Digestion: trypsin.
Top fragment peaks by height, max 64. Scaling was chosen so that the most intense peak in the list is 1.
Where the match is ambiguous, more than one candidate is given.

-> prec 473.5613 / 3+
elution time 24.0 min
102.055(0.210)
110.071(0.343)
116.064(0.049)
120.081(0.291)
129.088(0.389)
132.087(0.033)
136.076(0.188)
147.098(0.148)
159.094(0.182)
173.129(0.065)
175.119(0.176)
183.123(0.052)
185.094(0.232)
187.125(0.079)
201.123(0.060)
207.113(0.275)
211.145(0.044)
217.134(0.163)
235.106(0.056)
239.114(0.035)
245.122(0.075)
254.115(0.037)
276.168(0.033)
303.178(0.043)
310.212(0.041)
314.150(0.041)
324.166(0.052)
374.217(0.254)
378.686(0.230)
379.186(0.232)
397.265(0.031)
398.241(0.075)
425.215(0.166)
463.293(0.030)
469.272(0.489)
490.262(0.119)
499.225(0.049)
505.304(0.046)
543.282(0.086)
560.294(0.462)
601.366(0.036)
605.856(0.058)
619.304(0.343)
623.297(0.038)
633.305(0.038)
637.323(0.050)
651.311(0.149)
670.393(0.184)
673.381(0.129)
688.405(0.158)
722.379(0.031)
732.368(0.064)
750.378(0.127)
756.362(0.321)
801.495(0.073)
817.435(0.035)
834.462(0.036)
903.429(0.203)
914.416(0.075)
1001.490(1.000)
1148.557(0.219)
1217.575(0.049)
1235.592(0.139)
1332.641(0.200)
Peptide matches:
  SPSFPFHEDVTR (confidence 0.99)
Mods: none | Molecular formula: C64H91N17O20 | Calculated monoisotopic mass: 1417.6626 Da | Precursor mass error: -0.4 ppm | Backbone bonds with an ion: 7 of 11 | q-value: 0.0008
Fragment annotation: 102.055 = imm E; 110.071 = imm H; 120.081 = imm F; 175.119 = y1; 185.094 = b2; 254.115 = b3-H2O; 276.168 = y2; 378.686 = y6 2+; 490.262 = y4; 619.304 = y5; 756.362 = y6; 903.429 = y7